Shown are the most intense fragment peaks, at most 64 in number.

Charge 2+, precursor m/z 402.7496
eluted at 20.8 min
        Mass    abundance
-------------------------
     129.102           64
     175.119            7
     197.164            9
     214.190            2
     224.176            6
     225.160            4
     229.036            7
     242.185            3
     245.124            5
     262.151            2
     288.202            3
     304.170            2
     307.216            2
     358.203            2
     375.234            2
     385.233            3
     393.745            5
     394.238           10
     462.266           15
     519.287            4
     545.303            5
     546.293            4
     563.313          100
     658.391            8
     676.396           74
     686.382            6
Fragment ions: 175.119: y1+, 262.151: y2+, 375.234: y3+, 462.266: y4+, 563.313: y5+, 676.396: y6+, 242.185: b2+, 245.124: y2-NH3+, 545.303: y5-H2O+, 658.391: y6-H2O+, 224.176: b2-H2O+, 225.160: b2-NH3+, 214.190: a2+, 393.745: prec-H2O++, 394.238: prec-NH3++
Best match: KLTSLSR (near certain)
Molecular formula: C34H65N11O11
Monoisotopic mass: 803.4865 Da
Precursor error: -2.3 ppm
Explained intensity: 70%
Cleavages seen: 6 of 6
Protein: BDNF/NT-3 growth factors receptor (NTRK2, Q16620)
Location: 126-132
Organism: Homo sapiens
Precursor neutral mass: 803.485 Da
Order not fixed by the main ion series: none

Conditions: Origin (species): Homo sapiens. Recorded for this sample: material: frontal cortex; clinical group: Alzheimer's disease. The proteins were cleaved with Lys-N. Setup: Orbitrap Eclipse, HCD.